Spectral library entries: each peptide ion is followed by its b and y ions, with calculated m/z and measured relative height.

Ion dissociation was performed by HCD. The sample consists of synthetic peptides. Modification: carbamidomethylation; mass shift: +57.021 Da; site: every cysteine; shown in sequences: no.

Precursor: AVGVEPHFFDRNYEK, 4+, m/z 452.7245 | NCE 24
147.113:4 <y1>,
171.113:16 <b2>,
355.185:1 <y5^2>,
419.200:2 <y9^3>,
451.551:10 <y10^3>,
494.565:4 <y11^3>,
527.588:4 <y12^3>,
546.595:100 <y13^3>,
559.767:4 <y8^2>,
579.618:7 <y14^3>,
628.296:8 <y9^2>,
676.823:66 <y10^2>,
741.344:26 <y11^2>,
790.878:1 <y12^2>,
819.389:4 <y13^2>

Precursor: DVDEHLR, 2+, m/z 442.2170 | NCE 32
175.119:19 <y1>,
215.103:16 <b2>,
277.656:4 <y4^2>,
288.203:13 <y2>,
330.130:6 <b3>,
335.169:22 <y5^2>,
384.704:7 <y6^2>,
425.262:26 <y3>,
554.305:27 <y4>,
669.331:100 <y5>

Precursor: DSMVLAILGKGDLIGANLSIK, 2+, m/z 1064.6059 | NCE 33
147.113:15 <y1>,
260.197:11 <y2>,
334.107:52 <b3>,
347.229:18 <y3>,
433.175:62 <b4>,
460.313:14 <y4>,
546.259:51 <b5>,
574.356:10 <y5>,
617.296:88 <b6>,
645.393:10 <y6>,
702.414:44 <y7>,
730.380:38 <b7>,
791.980:8 <y16^2>,
815.499:17 <y8>,
843.464:9 <b8>,
848.522:13 <y17^2>,
928.583:17 <y9>,
1007.092:9 <y20^2>,
1043.609:10 <y10>,
1100.631:56 <y11>,
1228.726:15 <y12>,
1285.747:100 <y13>,
1313.713:8 <b13>,
1398.832:73 <y14>,
1511.916:22 <y15>,
1582.953:29 <y16>,
1696.037:11 <y17>

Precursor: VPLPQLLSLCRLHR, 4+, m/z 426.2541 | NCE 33
175.119:21 <y1>,
197.128:8 <b2>,
310.213:11 <b3>,
312.178:3 <y2>,
371.200:7 <y5^2>,
407.265:4 <b4>,
425.262:2 <y3>,
427.743:11 <y6^2>,
464.935:5 <y11^3>,
471.259:100 <y7^2>,
527.801:54 <y8^2>,
535.324:24 <b5>,
584.343:25 <y9^2>,
648.408:12 <b6>,
696.898:17 <y11^2>

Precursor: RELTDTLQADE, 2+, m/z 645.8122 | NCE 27
148.060:39 <y1>,
263.087:58 <y2>,
286.151:2 <b2>,
334.124:26 <y3>,
358.682:7 <b6^2>,
399.235:7 <b3>,
415.224:26 <b7^2>,
462.183:16 <y4>,
479.254:19 <b8^2>,
500.283:7 <b4>,
514.772:17 <b9^2>,
572.286:3 <b10^2>,
575.267:4 <y5>,
615.310:21 <b5>,
716.357:71 <b6>,
829.441:94 <b7>,
957.500:100 <b8>,
1028.537:58 <b9>,
1143.564:18 <b10>

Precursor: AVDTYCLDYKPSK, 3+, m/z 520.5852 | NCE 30
147.113:11 <y1>,
171.113:58 <b2>,
234.145:8 <y2>,
286.140:7 <b3>,
311.682:6 <y5^2>,
331.198:66 <y3>,
369.195:2 <y6^2>,
387.187:3 <b4>,
425.737:1 <y7^2>,
459.293:14 <y4>,
505.752:25 <y8^2>,
587.284:40 <y9^2>,
622.356:27 <y5>,
637.808:29 <y10^2>,
695.321:100 <y11^2>,
737.383:39 <y6>,
744.856:6 <y12^2>,
850.467:33 <y7>,
1010.498:42 <y8>,
1173.561:13 <y9>

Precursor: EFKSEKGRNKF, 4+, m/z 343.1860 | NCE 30
166.086:52 <y1>,
294.181:4 <y2>,
311.177:48 <y5^2>,
322.510:35 <y8^3>,
365.209:10 <y9^3>,
375.224:55 <y6^2>,
402.219:100 <b10^3>,
405.213:5 <b3>,
408.224:9 <y3>,
414.231:14 <y10^3>,
439.746:12 <y7^2>,
483.262:70 <y8^2>,
492.245:4 <b4>,
538.778:26 <b9^2>,
547.309:23 <y9^2>,
621.347:35 <y5>,
749.442:12 <y6>

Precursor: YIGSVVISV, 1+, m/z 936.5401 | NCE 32
205.118:25 <y2>,
277.155:100 <b2>,
318.202:11 <y3>,
334.176:54 <b3>,
421.208:57 <b4>,
520.277:83 <b5>,
619.345:68 <b6>,
732.429:8 <b7>,
819.461:3 <b8>

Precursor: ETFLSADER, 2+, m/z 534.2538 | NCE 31
175.119:9 <y1>,
231.098:9 <b2>,
304.162:46 <y2>,
345.674:1 <y6^2>,
378.166:5 <b3>,
419.188:7 <y3>,
490.226:18 <y4>,
577.258:100 <y5>,
690.342:41 <y6>,
837.410:30 <y7>,
938.458:2 <y8>